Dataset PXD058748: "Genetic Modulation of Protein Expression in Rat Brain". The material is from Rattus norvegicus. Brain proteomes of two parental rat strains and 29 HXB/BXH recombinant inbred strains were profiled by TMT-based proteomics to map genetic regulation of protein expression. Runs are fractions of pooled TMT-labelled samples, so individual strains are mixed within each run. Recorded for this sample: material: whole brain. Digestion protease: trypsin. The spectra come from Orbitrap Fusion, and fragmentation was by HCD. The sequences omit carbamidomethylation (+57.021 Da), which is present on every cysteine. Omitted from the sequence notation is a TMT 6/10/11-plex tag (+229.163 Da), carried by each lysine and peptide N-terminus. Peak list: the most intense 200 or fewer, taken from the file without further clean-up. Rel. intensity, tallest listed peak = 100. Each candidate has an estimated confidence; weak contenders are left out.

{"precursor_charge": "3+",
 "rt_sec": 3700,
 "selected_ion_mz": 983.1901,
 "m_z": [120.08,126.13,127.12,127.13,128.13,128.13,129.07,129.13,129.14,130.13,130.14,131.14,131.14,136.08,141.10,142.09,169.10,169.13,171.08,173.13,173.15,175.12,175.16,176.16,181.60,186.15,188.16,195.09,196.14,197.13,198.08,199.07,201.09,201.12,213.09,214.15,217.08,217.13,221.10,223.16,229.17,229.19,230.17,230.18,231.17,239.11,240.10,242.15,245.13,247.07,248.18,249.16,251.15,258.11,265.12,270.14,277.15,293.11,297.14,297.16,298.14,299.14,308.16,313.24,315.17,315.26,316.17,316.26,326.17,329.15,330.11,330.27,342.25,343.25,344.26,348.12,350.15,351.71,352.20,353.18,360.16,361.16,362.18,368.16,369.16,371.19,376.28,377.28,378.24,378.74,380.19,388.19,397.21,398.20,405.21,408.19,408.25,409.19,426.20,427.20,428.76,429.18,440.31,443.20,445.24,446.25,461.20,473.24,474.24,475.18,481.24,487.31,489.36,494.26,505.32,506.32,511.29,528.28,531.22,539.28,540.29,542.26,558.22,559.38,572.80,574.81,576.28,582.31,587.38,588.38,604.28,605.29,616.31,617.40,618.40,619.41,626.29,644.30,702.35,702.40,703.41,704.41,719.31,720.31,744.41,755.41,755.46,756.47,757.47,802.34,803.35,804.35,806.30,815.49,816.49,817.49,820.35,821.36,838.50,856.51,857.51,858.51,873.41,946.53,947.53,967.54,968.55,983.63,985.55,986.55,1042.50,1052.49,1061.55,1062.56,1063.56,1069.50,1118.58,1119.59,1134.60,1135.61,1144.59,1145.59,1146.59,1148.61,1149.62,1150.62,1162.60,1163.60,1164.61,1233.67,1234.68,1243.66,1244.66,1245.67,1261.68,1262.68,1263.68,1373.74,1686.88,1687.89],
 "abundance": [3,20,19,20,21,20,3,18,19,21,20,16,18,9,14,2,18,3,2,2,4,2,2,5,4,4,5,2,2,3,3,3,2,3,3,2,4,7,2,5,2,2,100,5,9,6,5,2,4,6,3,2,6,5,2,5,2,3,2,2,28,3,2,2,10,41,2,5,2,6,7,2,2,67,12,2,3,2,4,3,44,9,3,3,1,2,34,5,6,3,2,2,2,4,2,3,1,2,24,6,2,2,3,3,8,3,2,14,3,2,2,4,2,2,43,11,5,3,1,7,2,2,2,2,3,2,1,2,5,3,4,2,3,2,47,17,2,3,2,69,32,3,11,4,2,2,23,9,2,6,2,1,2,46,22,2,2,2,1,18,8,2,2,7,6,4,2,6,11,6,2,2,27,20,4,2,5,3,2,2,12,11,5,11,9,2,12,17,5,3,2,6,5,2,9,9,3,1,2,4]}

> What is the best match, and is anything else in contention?
IPFDLMDTVPAEQLYETHLEK
How sure: 99%
Competing matches: -

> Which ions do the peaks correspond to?
120.08 → immonium F
126.13 → reporter
127.12 → reporter
127.13 → reporter
128.13 → reporter
128.13 → reporter
129.13 → reporter
129.14 → reporter
130.13 → reporter
130.14 → reporter
131.14 → reporter
131.14 → reporter
136.08 → immonium Y
141.10 → internal PA-CO
169.10 → internal PA
169.13 → internal VP-CO
173.13 → internal TV-CO
197.13 → internal VP
199.07 → internal DT-H2O
201.09 → internal AE
201.12 → internal TV
214.15 → internal QL-CO
217.08 → internal DT
217.13 → internal PF-CO
221.10 → internal TH-H2O
223.16 → internal HL-CO
230.17 → intact tag
231.17 → intact tag isotope
239.11 → internal TH
240.10 → internal EQ-H2O
242.15 → internal QL
245.13 → internal PF
247.07 → internal MD
249.16 → internal LY-CO
251.15 → internal HL
258.11 → internal EQ
265.12 → internal YE-CO
277.15 → internal LY
293.11 → internal YE
298.14 → internal PAE
299.14 → internal PAE isotope
315.26 → a1
316.26 → a1 isotope
329.15 → internal AEQ
330.11 → internal MDT-H2O
343.25 → b1
344.26 → b1 isotope
348.12 → internal MDT
350.15 → internal ETH-H2O
352.20 → internal THL
353.18 → internal EQL-H2O
360.16 → internal PFD
361.16 → internal PFD isotope
362.18 → internal HLE-H2O
368.16 → internal ETH
369.16 → internal ETH isotope
371.19 → internal EQL
376.28 → y1
377.28 → y1 isotope
378.24 → y4²⁺
378.74 → y4²⁺ isotope
380.19 → internal HLE
397.21 → internal VPAE
405.21 → internal QLY
426.20 → internal PAEQ
427.20 → internal PAEQ isotope
428.76 → y5²⁺
440.31 → b2
461.20 → internal LMDT
473.24 → internal PFDL
474.24 → internal PFDL isotope
475.18 → internal DLMD
481.24 → internal ETHL
487.31 → y2-H2O
505.32 → y2
506.32 → y2 isotope
531.22 → internal YETH
539.28 → internal PAEQL
540.29 → internal PAEQL isotope
559.38 → a3
574.81 → y7²⁺
587.38 → b3
588.38 → b3 isotope
604.28 → internal PFDLM
605.29 → internal PFDLM isotope
618.40 → y3
619.41 → y3 isotope
702.35 → internal PAEQLY
702.40 → b4
703.41 → b4 isotope
704.41 → b4 2nd isotope
719.31 → internal PFDLMD
720.31 → internal PFDLMD isotope
755.46 → y4
756.47 → y4 isotope
757.47 → y4 2nd isotope
815.49 → b5
816.49 → b5 isotope
817.49 → b5 2nd isotope
838.50 → y5-H2O
856.51 → y5
857.51 → y5 isotope
858.51 → y5 2nd isotope
946.53 → b6
947.53 → b6 isotope
967.54 → y6-H2O
968.55 → y6-H2O isotope
985.55 → y6
986.55 → y6 isotope
1061.55 → b7
1062.56 → b7 isotope
1063.56 → b7 2nd isotope
1134.60 → a8
1135.61 → a8 isotope
1144.59 → b8-H2O
1145.59 → b8-H2O isotope
1146.59 → b8-H2O 2nd isotope
1148.61 → y7
1149.62 → y7 isotope
1150.62 → y7 2nd isotope
1162.60 → b8
1163.60 → b8 isotope
1164.61 → b8 2nd isotope
1233.67 → a9
1234.68 → a9 isotope
1243.66 → b9-H2O
1244.66 → b9-H2O isotope
1245.67 → b9-H2O 2nd isotope
1261.68 → b9
1262.68 → b9 isotope
1263.68 → b9 2nd isotope

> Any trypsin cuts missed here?
Missed sites: 0.

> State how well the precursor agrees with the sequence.
+1.0 ppm, based on a calculated m/z of 983.1891.